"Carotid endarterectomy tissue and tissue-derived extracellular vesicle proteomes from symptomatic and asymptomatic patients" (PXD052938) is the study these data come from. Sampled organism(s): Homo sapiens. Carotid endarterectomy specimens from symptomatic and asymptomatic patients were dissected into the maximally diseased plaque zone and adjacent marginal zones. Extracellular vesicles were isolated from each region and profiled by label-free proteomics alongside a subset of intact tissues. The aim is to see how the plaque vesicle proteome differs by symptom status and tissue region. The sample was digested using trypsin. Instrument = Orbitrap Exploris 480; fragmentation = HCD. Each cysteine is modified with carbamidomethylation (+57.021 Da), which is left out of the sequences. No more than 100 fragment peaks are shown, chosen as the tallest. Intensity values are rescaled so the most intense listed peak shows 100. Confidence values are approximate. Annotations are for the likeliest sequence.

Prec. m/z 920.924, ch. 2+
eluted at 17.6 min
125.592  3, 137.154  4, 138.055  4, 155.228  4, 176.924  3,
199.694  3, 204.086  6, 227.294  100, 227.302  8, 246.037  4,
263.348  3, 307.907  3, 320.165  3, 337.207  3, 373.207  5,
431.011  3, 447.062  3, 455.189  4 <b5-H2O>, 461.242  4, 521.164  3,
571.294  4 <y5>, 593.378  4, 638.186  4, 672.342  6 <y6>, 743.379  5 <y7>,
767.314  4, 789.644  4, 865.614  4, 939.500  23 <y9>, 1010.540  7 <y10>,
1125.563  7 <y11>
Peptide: EGANTDQDAPVATNNPAR [0.90]
Modified residues: none
Elemental formula: C73H117N25O31
Monoisotopic mass: 1839.8347 Da
Bond coverage: 6 of 17
Protein match: Sialic acid-binding Ig-like lectin 9 (SIGLEC9, Q9Y336)
Protein's organism: Homo sapiens
Observed mass: 1839.833 Da